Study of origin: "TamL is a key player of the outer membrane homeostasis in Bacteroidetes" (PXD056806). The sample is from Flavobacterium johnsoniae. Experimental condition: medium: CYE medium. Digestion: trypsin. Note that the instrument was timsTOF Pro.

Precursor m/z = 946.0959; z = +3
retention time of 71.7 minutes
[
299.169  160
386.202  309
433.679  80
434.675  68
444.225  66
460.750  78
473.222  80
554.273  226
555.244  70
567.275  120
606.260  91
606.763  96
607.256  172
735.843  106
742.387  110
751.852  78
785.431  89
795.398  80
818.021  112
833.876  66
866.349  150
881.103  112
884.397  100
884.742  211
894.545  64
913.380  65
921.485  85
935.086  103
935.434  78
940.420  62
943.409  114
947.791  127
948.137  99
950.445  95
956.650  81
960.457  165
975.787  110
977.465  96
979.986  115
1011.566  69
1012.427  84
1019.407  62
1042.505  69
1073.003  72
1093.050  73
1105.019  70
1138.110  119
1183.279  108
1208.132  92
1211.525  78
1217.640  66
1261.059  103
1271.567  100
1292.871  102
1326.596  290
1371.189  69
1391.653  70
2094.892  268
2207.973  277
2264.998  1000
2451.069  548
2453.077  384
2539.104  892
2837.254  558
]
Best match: NALSWGLANDEYYKPFTPGGC[Carbamidomethyl]STC[Carbamidomethyl]K (fairly confident)
Mods: carbamidomethylation on C21 and carbamidomethylation on C24; Elemental formula: C125H182N32O40S2; Calculated mass: 2835.2633 Da; Bond coverage: 12 of 24; Residues the ladder does not order: N1-A2, N9-D10, E11-Y12, Y13-K14, P15-F16, P18-K25
What each peak is: 299.169: b3, 386.202: b4, 433.679: y8(2+), 444.225: internal LSWG, 554.273: b5-18, 606.260: y11(2+), 606.763: y11(2+) M+1, 742.387: b7, 751.852: y13(2+), 866.349: y8, 884.397: y23(3+), 935.434: b16(2+), 940.420: p-17(3+), 977.465: b17-17(2+), 1012.427: y17(2+), 1042.505: b10, 1211.525: y11, 1261.059: y22-17(2+), 2094.892: y18, 2207.973: y19, 2264.998: y20, 2451.069: y21